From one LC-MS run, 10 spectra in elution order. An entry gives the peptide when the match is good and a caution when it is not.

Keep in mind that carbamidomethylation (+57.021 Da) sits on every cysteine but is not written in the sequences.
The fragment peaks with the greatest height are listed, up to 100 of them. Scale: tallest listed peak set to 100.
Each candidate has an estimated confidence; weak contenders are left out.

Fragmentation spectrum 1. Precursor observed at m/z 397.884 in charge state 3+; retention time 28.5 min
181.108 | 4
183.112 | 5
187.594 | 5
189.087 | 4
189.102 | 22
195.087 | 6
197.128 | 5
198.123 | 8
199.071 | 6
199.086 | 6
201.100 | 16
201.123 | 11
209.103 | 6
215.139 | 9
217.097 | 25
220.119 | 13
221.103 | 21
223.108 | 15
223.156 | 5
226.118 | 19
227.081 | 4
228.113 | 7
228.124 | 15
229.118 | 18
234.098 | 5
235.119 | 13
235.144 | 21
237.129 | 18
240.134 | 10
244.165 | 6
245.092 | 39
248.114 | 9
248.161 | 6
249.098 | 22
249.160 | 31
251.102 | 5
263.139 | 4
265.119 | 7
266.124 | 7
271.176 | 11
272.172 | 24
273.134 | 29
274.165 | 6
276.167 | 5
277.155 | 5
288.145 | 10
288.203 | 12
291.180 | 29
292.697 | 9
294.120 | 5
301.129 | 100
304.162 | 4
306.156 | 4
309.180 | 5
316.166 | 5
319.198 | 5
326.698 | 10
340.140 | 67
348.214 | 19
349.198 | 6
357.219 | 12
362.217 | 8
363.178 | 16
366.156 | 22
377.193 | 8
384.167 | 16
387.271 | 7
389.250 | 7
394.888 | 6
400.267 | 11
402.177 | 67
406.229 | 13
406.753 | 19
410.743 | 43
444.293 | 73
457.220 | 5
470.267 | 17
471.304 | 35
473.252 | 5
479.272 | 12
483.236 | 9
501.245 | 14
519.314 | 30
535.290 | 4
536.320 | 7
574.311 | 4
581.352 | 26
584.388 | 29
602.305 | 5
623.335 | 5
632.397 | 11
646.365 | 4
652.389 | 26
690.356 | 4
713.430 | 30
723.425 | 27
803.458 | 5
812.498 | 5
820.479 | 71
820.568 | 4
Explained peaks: 272.172 -> y2 | 400.267 -> y3 | 471.304 -> y4 | 584.388 -> y5 | 292.697 -> y5²⁺ | 713.430 -> y6 | 357.219 -> y6²⁺ | 812.498 -> y7 | 406.753 -> y7²⁺ | 348.214 -> y6-H2O²⁺ | 199.071 -> b2-H2O | 189.087 -> a2
Top candidate: ESYVELAKPR
P(correct): 90%
Theoretical neutral mass: 1190.6295 Da | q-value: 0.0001 | Taxon: Chaetomium thermophilum

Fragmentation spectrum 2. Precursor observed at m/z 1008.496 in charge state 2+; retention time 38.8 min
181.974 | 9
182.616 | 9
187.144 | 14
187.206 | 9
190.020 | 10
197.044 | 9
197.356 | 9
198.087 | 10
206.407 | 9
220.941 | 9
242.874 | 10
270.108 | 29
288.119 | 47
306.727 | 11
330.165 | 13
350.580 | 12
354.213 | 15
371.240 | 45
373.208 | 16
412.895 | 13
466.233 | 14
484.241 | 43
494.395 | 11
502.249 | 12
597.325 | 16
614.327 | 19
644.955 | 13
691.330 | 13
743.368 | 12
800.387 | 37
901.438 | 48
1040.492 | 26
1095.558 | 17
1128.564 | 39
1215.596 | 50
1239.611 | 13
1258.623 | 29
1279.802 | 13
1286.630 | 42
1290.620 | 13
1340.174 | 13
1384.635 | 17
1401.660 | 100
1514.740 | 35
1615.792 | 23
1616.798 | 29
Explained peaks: 371.240 -> y3 | 614.327 -> y5 | 743.368 -> y6 | 800.387 -> y7 | 901.438 -> y8 | 1128.564 -> y10 | 1215.596 -> y11 | 1286.630 -> y12 | 1401.660 -> y13 | 1514.740 -> y14 | 1615.792 -> y15 | 288.119 -> b3 | 502.249 -> b5 | 354.213 -> y3-NH3 | 270.108 -> b3-H2O | 484.241 -> b5-H2O | 597.325 -> b6-H2O | 330.165 -> TDL internal | 1616.798 -> y15 M+1
Top candidate: ATDLTIDASNLTGENEPVR
P(correct): 99%
Theoretical neutral mass: 2014.9807 Da | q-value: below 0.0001 | Taxon: Chaetomium thermophilum

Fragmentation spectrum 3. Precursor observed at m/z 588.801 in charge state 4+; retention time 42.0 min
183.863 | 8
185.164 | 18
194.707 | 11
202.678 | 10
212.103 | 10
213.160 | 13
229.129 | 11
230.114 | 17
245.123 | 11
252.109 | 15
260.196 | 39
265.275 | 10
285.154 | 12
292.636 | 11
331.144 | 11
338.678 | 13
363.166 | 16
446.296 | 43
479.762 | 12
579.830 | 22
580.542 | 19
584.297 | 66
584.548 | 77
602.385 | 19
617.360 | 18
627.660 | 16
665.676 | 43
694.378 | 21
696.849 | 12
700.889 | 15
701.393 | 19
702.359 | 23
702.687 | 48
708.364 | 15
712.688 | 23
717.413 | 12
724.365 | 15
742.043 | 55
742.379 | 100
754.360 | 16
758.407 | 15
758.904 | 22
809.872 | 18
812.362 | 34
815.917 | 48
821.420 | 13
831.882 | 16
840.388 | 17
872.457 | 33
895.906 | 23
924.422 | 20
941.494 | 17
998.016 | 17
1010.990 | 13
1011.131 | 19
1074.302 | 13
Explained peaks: 260.196 -> y2 | 446.296 -> y4 | 602.385 -> y6 | 717.413 -> y7 | 579.830 -> y11²⁺ | 700.889 -> y13²⁺ | 758.407 -> y14²⁺ | 815.917 -> y15²⁺ | 872.457 -> y16²⁺ | 627.660 -> y17³⁺ | 998.016 -> y18²⁺ | 665.676 -> y18³⁺ | 708.364 -> y19³⁺ | 742.043 -> y20³⁺ | 230.114 -> b3 | 212.103 -> b3-H2O | 809.872 -> b15-NH3²⁺ | 895.906 -> b17-NH3²⁺ | 584.297 -> p-H2O⁴⁺ | 584.548 -> p-NH3⁴⁺ | 185.164 -> VI-CO internal | 213.160 -> VI internal | 252.109 -> NH internal | 701.393 -> y13²⁺ M+1 | 742.379 -> y20³⁺ M+1 | 758.904 -> y14²⁺ M+1
Top candidate: GATQNHLDDLERAVDDGVSVIK
P(correct): 99%
Theoretical neutral mass: 2351.1717 Da | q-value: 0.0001 | Taxon: Chaetomium thermophilum

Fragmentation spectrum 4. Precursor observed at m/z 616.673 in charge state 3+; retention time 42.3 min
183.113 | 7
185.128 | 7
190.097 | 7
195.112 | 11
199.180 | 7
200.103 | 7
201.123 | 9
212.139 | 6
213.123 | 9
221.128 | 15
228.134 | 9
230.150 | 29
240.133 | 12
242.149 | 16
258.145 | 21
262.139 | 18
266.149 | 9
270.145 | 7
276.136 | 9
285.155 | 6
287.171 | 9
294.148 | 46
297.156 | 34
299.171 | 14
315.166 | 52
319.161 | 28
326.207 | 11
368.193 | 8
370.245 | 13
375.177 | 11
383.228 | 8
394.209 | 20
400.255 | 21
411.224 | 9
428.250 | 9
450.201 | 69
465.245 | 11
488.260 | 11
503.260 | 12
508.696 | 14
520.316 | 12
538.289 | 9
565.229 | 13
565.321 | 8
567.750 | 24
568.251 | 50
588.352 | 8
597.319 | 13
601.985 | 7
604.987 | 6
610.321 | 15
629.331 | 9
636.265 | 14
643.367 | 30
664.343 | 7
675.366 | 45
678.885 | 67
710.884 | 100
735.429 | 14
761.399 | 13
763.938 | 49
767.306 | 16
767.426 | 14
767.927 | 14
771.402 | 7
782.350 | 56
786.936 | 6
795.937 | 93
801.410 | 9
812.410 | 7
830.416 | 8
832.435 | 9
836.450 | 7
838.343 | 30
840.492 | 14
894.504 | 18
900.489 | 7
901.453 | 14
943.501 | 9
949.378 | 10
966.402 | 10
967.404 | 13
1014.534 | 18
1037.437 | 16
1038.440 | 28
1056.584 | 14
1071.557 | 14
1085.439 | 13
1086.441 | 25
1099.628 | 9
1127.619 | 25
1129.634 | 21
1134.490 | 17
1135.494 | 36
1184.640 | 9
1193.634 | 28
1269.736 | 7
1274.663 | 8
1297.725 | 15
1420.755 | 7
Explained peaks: 294.148 -> y2 | 520.316 -> y4 | 1193.634 -> y10 | 597.319 -> y10²⁺ | 675.366 -> y12²⁺ | 1420.755 -> y13 | 710.884 -> y13²⁺ | 767.426 -> y14²⁺ | 795.937 -> y15²⁺ | 258.145 -> b3 | 315.166 -> b4 | 428.250 -> b5 | 276.136 -> y2-H2O | 1129.634 -> y10-CH4SO | 565.321 -> y10-CH4SO²⁺ | 643.367 -> y12-CH4SO²⁺ | 678.885 -> y13-CH4SO²⁺ | 735.429 -> y14-CH4SO²⁺ | 763.938 -> y15-CH4SO²⁺ | 786.936 -> y15-H2O²⁺ | 240.133 -> b3-H2O | 297.156 -> b4-H2O | 230.150 -> a3 | 287.171 -> a4 | 400.255 -> a5 | 228.134 -> GIG internal | 242.149 -> GIA internal | 285.155 -> AGVG internal | 299.171 -> GIAG internal | 767.927 -> y14²⁺ M+1
Top candidate: SGIGIAGVGTFRPDLIM[+15.9949]K
P(correct): 90%
Theoretical neutral mass: 1846.9975 Da | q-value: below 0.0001 | Taxon: Chaetomium thermophilum

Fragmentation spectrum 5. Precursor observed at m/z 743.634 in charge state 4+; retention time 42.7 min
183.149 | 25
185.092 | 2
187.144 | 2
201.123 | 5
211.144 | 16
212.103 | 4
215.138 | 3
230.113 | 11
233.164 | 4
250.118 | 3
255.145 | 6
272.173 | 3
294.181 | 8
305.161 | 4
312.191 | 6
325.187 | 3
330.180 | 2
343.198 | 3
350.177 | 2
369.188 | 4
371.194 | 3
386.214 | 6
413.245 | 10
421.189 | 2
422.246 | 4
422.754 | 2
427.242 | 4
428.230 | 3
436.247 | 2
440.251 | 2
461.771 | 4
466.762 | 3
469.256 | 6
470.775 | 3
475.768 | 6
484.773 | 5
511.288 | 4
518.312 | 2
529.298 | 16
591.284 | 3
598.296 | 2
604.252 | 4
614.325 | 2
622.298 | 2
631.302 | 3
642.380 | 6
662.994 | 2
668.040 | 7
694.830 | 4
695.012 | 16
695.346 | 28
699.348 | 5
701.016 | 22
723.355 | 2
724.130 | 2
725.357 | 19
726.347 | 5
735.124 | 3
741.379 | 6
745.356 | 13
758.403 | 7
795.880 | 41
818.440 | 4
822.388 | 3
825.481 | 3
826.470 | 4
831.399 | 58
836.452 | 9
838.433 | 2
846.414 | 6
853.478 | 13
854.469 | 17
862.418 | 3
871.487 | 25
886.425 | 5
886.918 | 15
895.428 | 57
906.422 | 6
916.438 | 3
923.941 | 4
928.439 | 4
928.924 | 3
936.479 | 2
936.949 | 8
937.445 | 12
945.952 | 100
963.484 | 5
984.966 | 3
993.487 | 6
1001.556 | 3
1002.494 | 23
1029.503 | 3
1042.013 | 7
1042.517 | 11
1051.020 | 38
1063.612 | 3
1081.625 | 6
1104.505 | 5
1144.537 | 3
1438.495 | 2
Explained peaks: 469.256 -> y3 | 598.296 -> y4 | 699.348 -> y5 | 350.177 -> y5²⁺ | 846.414 -> y6 | 1104.505 -> y8 | 694.830 -> y10²⁺ | 745.356 -> y11²⁺ | 795.880 -> y12²⁺ | 831.399 -> y13²⁺ | 895.428 -> y14²⁺ | 945.952 -> y15²⁺ | 1002.494 -> y16²⁺ | 1051.020 -> y17²⁺ | 701.016 -> y17³⁺ | 230.113 -> b2 | 343.198 -> b3 | 758.403 -> b7 | 871.487 -> b8 | 436.247 -> b8²⁺ | 484.773 -> b9²⁺ | 1081.625 -> b10 | 305.161 -> y2-NH3 | 822.388 -> y13-H2O²⁺ | 886.425 -> y14-H2O²⁺ | 886.918 -> y14-NH3²⁺ | 936.949 -> y15-H2O²⁺ | 937.445 -> y15-NH3²⁺ | 993.487 -> y16-H2O²⁺ | 1042.013 -> y17-H2O²⁺ | 212.103 -> b2-H2O | 325.187 -> b3-H2O | 741.379 -> b7-NH3 | 371.194 -> b7-NH3²⁺ | 853.478 -> b8-H2O | 854.469 -> b8-NH3 | 427.242 -> b8-H2O²⁺ | 475.768 -> b9-H2O²⁺ | 1063.612 -> b10-H2O | 183.149 -> LP-CO internal | 187.144 -> TL-CO internal | 211.144 -> LP internal | 215.138 -> TL internal | 294.181 -> PLT-H2O internal | 312.191 -> PLT internal | 386.214 -> TQR internal | 440.251 -> PLTQ internal | 511.288 -> PLTQA internal | 1042.517 -> y17-H2O²⁺ M+1
Top candidate: QTLKETGLPLTQATTQREEFTEFFR
P(correct): 99%
Theoretical neutral mass: 2970.5087 Da | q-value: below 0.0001 | Taxon: Chaetomium thermophilum

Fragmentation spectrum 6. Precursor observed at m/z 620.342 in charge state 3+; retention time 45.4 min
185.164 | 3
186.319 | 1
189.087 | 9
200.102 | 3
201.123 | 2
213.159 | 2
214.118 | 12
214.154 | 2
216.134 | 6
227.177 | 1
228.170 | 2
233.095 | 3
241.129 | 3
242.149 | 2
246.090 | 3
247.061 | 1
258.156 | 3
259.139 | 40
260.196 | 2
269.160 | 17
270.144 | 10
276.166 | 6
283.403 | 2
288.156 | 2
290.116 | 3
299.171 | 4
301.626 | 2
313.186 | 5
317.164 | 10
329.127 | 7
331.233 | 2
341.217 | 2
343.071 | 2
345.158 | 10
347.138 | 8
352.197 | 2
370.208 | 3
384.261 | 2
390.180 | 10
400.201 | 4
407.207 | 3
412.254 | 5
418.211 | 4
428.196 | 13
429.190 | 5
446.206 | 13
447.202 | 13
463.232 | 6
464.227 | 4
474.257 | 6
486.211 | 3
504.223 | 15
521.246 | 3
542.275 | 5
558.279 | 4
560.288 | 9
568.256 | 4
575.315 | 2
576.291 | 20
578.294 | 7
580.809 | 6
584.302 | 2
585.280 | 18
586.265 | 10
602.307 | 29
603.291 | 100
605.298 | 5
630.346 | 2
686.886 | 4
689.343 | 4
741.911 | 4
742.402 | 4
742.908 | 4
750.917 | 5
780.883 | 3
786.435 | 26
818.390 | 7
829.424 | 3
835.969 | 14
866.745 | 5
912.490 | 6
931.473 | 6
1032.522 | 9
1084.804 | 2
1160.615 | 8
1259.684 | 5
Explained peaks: 260.196 -> y2 | 331.233 -> y3 | 689.343 -> y6 | 818.390 -> y7 | 931.473 -> y8 | 1032.522 -> y9 | 1160.615 -> y10 | 580.809 -> y10²⁺ | 1259.684 -> y11 | 630.346 -> y11²⁺ | 686.886 -> y12²⁺ | 750.917 -> y13²⁺ | 786.435 -> y14²⁺ | 835.969 -> y15²⁺ | 189.087 -> b2 | 288.156 -> b3 | 741.911 -> y13-H2O²⁺ | 742.402 -> y13-NH3²⁺ | 270.144 -> b3-H2O | 742.908 -> y13-NH3²⁺ M+1
Top candidate: STVAQLVKTLEENDALK
P(correct): 99%
Theoretical neutral mass: 1858.0048 Da | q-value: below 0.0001 | Taxon: Chaetomium thermophilum

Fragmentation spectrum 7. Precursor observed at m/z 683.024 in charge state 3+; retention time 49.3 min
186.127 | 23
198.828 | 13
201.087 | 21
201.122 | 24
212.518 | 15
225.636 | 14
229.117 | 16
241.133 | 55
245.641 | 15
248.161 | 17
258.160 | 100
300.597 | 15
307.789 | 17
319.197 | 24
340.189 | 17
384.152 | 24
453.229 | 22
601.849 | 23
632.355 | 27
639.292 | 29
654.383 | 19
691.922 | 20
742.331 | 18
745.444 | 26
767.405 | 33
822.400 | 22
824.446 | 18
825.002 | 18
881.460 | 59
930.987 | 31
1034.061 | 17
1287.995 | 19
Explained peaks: 248.161 -> y2 | 319.197 -> y3 | 632.355 -> y6 | 745.444 -> y7 | 601.849 -> y11²⁺ | 767.405 -> y14²⁺ | 881.460 -> y16²⁺ | 930.987 -> y17²⁺ | 258.160 -> a2 | 201.087 -> AE internal | 201.122 -> IS internal | 229.117 -> DI internal
Top candidate: WVDISDEVTEKLAEIATK
P(correct): 90%
Theoretical neutral mass: 2046.0521 Da | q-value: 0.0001 | Taxon: Chaetomium thermophilum

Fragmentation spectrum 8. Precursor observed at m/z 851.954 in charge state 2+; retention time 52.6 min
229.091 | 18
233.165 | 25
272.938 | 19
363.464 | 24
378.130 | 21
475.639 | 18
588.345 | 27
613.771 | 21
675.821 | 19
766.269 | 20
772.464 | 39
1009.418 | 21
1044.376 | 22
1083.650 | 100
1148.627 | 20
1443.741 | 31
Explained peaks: 588.345 -> y6 | 772.464 -> y8 | 1083.650 -> y11 | 233.165 -> a2 | 378.130 -> FDD internal
Top candidate: IFDDEPLTALAATIGR
P(correct): 60%

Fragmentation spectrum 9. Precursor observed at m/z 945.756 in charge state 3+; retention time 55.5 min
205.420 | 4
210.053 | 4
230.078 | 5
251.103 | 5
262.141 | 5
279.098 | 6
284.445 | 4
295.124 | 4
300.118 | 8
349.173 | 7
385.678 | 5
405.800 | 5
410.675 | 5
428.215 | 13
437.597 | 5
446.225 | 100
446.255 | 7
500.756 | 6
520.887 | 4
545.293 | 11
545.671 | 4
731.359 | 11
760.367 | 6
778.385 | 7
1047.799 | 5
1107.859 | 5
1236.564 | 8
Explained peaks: 262.141 -> y2 | 349.173 -> y3 | 446.225 -> y4 | 545.293 -> y5 | 731.359 -> y7 | 1236.564 -> y11 | 778.385 -> b7 | 428.215 -> y4-H2O | 760.367 -> b7-H2O | 230.078 -> DN internal | 251.103 -> DY-CO internal | 279.098 -> DY internal | 300.118 -> PSD internal
Top candidate: FGLETMVADLEDYDYDNLDAVPSDK
P(correct): 90%
Theoretical neutral mass: 2834.2480 Da | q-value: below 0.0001 | Taxon: Chaetomium thermophilum

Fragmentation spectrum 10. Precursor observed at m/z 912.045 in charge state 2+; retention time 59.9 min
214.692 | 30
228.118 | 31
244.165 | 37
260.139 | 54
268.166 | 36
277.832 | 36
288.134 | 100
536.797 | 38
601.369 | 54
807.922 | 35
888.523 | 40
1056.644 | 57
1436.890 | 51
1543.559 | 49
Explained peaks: 244.165 -> y2 | 601.369 -> y5 | 1056.644 -> y10 | 1436.890 -> y14 | 288.134 -> b2 | 260.139 -> a2 | 268.166 -> PIG internal
Top candidate: TWVPIGLGLSVVPFLPK
P(correct): 90%
Theoretical neutral mass: 1822.0757 Da | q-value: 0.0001 | Taxon: Chaetomium thermophilum

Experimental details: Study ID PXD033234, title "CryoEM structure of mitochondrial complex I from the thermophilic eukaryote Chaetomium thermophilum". Sample from Thermochaetoides thermophila. Sample conditions: material: purified mitochondrial complex I. Enzymatic digestion was performed using trypsin. The instrument was Orbitrap Fusion Lumos, and the fragmentation method was HCD.